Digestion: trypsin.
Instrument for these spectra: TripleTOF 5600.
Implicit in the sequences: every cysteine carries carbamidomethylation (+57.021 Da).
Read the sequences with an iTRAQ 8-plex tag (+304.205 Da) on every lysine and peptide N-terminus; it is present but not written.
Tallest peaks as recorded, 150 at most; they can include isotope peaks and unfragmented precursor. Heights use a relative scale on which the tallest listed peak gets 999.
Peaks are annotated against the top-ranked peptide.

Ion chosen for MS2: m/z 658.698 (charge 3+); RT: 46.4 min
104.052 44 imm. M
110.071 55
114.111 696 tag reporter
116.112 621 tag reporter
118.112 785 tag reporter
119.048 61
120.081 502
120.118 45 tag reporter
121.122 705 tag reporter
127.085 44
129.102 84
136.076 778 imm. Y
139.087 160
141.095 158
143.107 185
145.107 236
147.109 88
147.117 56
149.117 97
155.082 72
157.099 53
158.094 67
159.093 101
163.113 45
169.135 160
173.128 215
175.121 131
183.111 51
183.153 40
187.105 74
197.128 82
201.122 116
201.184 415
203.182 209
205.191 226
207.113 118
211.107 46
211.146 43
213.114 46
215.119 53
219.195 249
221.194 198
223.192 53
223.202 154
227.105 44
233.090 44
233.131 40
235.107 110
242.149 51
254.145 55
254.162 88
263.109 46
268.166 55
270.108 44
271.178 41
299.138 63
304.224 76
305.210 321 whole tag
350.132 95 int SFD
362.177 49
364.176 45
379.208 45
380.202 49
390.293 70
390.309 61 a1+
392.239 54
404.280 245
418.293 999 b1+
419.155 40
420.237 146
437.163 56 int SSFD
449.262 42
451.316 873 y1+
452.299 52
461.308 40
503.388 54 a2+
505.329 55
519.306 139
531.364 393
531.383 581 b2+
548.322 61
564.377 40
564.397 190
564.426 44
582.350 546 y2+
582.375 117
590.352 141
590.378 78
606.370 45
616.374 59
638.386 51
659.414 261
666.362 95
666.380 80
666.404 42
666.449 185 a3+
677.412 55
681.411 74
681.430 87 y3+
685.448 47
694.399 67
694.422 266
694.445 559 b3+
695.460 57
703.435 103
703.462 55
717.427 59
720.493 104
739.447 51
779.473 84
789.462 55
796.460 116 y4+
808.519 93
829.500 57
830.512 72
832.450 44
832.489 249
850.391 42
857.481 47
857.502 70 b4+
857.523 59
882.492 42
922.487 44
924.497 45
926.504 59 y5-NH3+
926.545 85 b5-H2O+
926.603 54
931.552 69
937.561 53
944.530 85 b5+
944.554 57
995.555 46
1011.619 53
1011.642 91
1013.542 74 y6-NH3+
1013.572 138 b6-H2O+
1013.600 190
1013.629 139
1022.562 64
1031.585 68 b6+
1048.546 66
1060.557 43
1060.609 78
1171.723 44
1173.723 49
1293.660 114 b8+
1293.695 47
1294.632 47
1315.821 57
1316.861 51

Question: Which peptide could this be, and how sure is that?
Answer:
#1 ILYYSSFDVMK (99%)

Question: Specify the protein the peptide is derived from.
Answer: Sulfotransferase (LOC101086557, A0ABI7X3L8), residues 223 to 233.

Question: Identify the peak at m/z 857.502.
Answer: mz=857.502; ion=b4+; description=the first 4 residues (ILYY), charge 1+